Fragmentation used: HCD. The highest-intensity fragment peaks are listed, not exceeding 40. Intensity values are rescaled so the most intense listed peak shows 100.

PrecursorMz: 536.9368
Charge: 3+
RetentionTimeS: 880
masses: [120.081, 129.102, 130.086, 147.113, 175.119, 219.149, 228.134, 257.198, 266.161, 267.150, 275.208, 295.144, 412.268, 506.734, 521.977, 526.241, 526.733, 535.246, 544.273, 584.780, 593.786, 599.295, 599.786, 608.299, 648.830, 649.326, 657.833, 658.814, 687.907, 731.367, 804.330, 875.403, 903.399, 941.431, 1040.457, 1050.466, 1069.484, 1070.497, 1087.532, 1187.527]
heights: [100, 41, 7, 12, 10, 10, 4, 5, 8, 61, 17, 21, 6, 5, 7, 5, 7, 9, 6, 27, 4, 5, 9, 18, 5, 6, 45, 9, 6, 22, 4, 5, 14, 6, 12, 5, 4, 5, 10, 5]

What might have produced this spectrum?
FFVQTC[+57.0215]REEHKK
How sure: secure, 99%

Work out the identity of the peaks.
120.08: F immonium; 129.10: y1-H2O; 130.09: y1-NH3; 147.11: y1; 228.13: internal-VQ; 257.20: y2-H2O; 266.16: internal-HK; 267.15: a2; 275.21: y2; 295.14: b2; 412.27: y3; 526.24: b8-NH3²⁺; 544.27: y8²⁺; 599.30: y9-H2O²⁺; 599.79: y9-NH3²⁺; 608.30: y9²⁺; 648.83: y10-H2O²⁺; 649.33: y10-NH3²⁺; 657.83: y10²⁺; 731.37: y11²⁺; 1070.50: y8-NH3; 1087.53: y8

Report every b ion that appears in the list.
b2.

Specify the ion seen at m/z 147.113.
The m/z 147.113 peak is y1, meaning the last residue (K), charge 1+.

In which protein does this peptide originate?
High mobility group protein B1 (HMGB1, P09429), residues 18 to 29 (not unique: other genes encoding it, 3).